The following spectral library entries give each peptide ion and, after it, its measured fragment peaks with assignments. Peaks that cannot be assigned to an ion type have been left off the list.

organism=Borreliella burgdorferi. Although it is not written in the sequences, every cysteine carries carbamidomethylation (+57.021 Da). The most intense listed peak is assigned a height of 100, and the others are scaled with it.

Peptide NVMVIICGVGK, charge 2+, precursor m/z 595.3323
84.082[47] imm(K-NH3)|86.098[99] imm(L/I)|87.057[4] a1+|104.054[25] imm(M)
129.104[70] y1-H2O+|130.088[14] y1-NH3+|147.114[16] y1+|186.126[100] a2+
203.124[14] VM-CO internal|204.137[16] y2+|214.121[41] b2+|231.118[13] VM internal
317.131[7] CGV internal|344.201[8] MVI internal|345.162[19] b3+|360.226[13] y4+
430.221[8] ICGV internal|444.230[4] b4+|520.262[21] y5+|633.348[13] y6+
845.491[10] y8+|976.541[7] y9+
Probability: 0.99

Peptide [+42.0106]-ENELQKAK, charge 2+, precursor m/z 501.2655
84.046[4] imm(E-H2O)|84.082[34] imm(K-NH3)|86.098[100] imm(L/I)|87.057[5] imm(N)
102.056[5] imm(E)|129.104[29] y1-H2O+|130.088[7] y1-NH3+|147.114[12] y1+
200.143[2] y2-H2O+|201.125[6] y2-NH3+|218.152[13] y2+|587.393[13] y5+
698.424[4] y6-H2O+|716.437[25] y6+
Probability: 0.99

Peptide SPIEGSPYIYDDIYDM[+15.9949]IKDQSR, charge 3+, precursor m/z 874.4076
136.076[63] imm(Y)|157.097[87] a2+|183.149[50] PI-CO internal|185.092[100] b2+
211.144[17] PI internal|233.129[48] PY-CO internal|243.134[21] IE internal|261.124[85] PY internal
280.166[32] b3-H2O+|298.177[47] b3+|340.187[33] PIE internal|348.156[20] SPY internal
374.208[38] PYI internal|390.210[60] y3+|394.125[22] YDD internal|405.178[18] GSPY internal
427.219[43] b4+|484.241[25] b5+|505.238[51] y4+|553.265[26] b6-H2O+
554.275[17] b6-H2O+ M+1|571.273[23] b6+|633.333[49] y5+|652.298[19] PYIYD internal
746.417[27] y6+|767.327[34] PYIYDD internal|807.377[17] y13-CH4SO++|829.453[42] y7-CH4SO+
831.388[17] b8+|839.376[39] y13++|893.452[34] y7+|895.920[27] y14++
944.478[66] b9+|993.977[52] y16-CH4SO++|994.479[72] y16-CH4SO++ M+1|1008.479[43] y8+
1025.976[64] y16++|1066.008[17] y18-CH4SO++|1066.504[28] y18-CH4SO++ M+1|1098.005[25] y18++
1098.505[39] y18++ M+1|1107.544[76] b10+|1153.527[18] y9-H2O+|1162.529[23] y19++
1171.542[70] y9+|1220.628[27] y10-CH4SO+|1284.624[26] y10+|1335.657[27] y11-CH4SO+
1337.602[18] b12+|1399.652[32] y11+|1450.681[51] b13+|1514.682[55] y12+
1613.746[72] b14+|1677.742[68] y13+|1726.830[27] y14-CH4SO+
Probability: 0.95
Lower-ranked matches: PSIEGSPYIYDDIYDM[+15.9949]IKDQSR | 0.05